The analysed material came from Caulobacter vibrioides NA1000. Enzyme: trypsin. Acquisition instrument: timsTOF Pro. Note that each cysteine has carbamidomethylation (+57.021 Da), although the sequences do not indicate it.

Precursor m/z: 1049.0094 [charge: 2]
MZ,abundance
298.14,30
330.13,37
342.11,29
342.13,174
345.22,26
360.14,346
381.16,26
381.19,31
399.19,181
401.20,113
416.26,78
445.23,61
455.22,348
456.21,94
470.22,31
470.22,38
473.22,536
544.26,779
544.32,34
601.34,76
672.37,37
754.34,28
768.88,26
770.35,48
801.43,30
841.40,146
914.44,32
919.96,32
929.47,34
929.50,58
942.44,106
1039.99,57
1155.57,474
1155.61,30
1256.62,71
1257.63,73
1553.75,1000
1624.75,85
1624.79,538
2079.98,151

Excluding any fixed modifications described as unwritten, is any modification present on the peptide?
Yes, it has acetylation on the N-terminus.

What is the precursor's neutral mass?
2096.004 Da, i.e. (m/z − 1.00728) × 2.

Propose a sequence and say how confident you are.
[Acetyl]-TDTIAPEATPEGAEAGQAGIR
Reliability: 99%

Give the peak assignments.
y16+ 1553.75; b5+ 544.26; y17+ 1624.79; b4+ 473.22; y12+ 1155.57; b4-H2O+ 455.22; b3+ 360.14; internal-PEAT 399.19; b3-H2O+ 342.13; b8+ 841.40; b9+ 942.44; y4+ 416.26; y6+ 601.34; y13+ 13C 1257.63; y13+ 1256.62; a4+ 445.23; prec-H2O++ 1039.99; b7+ 770.35; y7+ 672.37; y10+ 929.47; y5+ 544.32; a9+ 914.44; y19++ 919.96; y8+ 801.43; y3+ 345.22

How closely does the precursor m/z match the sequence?
m/z calculated: 1049.0084. Resulting error: +1.0 ppm.

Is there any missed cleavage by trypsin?
None present.

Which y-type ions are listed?
y3, y4, y5, y6, y7, y8, y10, y12, y13, y16, y17 and y19.